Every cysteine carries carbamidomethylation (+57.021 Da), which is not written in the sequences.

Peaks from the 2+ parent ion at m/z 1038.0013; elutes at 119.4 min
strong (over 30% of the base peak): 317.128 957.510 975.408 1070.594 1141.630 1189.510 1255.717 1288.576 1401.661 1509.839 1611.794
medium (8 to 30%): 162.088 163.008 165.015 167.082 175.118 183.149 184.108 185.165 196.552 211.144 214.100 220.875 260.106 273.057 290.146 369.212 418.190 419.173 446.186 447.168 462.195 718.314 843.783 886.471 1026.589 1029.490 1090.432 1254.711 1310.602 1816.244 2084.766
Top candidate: QMGFPIIVVDQEQQGDDR
Match confidence: 99%
Modifications: none
Molecular formula: C88H139N25O31S
Mass error: +4.4 ppm
Matched intensity: 51%
Bonds covered: 12 of 17
Species: Sparus aurata
Measured neutral mass: 2073.988 Da
Residues the ladder does not order: Q1-M2, P5-I6, Q11-E12, G15-D16
Ion assignments: y(1) (175.12); y(2) (290.15); y(4) (462.20); y(6) (718.31); y(8) (975.41); y(9) (1090.43); y(10) (1189.51); y(11) (1288.58); y(12) (1401.66); y(14) (1611.79); b(2) (260.11); b(3) (317.13); b(4)-18 (446.19); b(4)-17 (447.17); precursor-17^2 (1029.49); int PI-28 (183.15); int PI (211.14)

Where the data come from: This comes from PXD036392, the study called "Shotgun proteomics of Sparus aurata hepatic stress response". The material is from Sparus aurata. Conditions of this sample: material: liver; trial: overcrowding; time: 54 days. Enzyme used for proteolysis: trypsin. The data come from Q Exactive.